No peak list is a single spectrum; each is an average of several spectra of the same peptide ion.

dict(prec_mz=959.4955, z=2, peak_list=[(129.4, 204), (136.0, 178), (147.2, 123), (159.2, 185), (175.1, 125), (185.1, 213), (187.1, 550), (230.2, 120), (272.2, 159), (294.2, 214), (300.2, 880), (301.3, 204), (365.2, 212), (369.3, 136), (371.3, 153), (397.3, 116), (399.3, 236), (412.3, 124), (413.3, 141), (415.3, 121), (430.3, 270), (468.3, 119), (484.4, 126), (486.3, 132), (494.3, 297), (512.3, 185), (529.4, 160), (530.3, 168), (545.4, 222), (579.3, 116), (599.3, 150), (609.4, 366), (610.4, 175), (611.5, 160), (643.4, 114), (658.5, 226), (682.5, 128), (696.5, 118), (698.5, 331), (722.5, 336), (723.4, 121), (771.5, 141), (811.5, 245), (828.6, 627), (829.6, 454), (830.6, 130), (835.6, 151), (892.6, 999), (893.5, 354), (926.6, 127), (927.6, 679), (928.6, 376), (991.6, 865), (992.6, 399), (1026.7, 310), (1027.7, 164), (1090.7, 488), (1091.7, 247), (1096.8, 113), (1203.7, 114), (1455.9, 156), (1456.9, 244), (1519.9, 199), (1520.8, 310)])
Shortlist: {"GELVSDNLVVGIIDEAM(+15.99)K": "99%"}
Mods: oxidation on M17 | Formula: C82H140N20O30S | Share of listed intensity explained: 66% | Order not shown by the fragments: G1-E2, D6-N7
Peak identities: 147.2 (y1) | 294.2 (y2) | 365.2 (y3) | 494.3 (y4) | 609.4 (y5) | 722.5 (y6) | 835.6 (y7) | 892.6 (y8) | 991.6 (y9) | 1090.7 (y10) | 1203.7 (y11) | 1519.9 (y14) | 187.1 (b2) | 300.2 (b3) | 399.3 (b4) | 486.3 (b5) | 828.6 (b8) | 927.6 (b9) | 1026.7 (b10) | 468.3 (b5-H2O) | 698.5 (b7-NH3) | 811.5 (b8-NH3) | 159.2 (a2) | 272.2 (a3) | 371.3 (a4) | 610.4 (y5 M+1) | 723.4 (y6 M+1) | 893.5 (y8 M+1) | 928.6 (b9 M+1) | 992.6 (y9 M+1) | 1027.7 (b10 M+1) | 1091.7 (y10 M+1)

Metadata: The sample comes from Zea mays. The technique used to fragment the peptides was HCD. MS2 resolution: low (0.5 m/z tolerance).